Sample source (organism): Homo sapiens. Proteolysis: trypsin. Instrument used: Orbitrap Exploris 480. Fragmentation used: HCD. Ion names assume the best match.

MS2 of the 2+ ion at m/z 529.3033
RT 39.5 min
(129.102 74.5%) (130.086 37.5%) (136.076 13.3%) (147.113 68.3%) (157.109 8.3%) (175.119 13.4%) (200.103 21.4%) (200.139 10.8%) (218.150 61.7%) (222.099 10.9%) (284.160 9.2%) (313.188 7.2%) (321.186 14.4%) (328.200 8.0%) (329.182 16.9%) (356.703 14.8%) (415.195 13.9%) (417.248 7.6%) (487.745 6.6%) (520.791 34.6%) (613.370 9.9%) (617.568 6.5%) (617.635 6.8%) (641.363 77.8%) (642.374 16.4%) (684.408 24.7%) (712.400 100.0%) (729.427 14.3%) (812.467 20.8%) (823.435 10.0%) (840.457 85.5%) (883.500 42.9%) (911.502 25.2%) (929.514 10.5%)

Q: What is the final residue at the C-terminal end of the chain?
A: Lysine (K).

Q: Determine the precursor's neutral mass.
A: First m/z − 1.00728, then × 2: 1056.592 Da.

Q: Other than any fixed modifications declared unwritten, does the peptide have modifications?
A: The answer is no.

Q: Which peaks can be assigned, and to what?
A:
* 147.113 = y1 +K
* 218.150 = y2 +A
* 417.248 = y4 +AQ
* 415.195 = b3 +REE
* 641.363 = b5 +IL
* 321.186 = b5 2+
* 712.400 = b6 +A
* 356.703 = b6 2+
* 840.457 = b7 +Q
* 911.502 = b8 +A
* 129.102 = y1-H2O
* 130.086 = y1-NH3
* 200.139 = y2-H2O
* 328.200 = y3-H2O
* 329.182 = y3-NH3
* 823.435 = b7-NH3
* 613.370 = a5
* 684.408 = a6
* 812.467 = a7
* 883.500 = a8
* 520.791 = prec-NH3 2+
* 200.103 = AQ internal
* 313.188 = LAQ internal

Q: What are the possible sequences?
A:
1. REEILAQAK: almost certain, 99%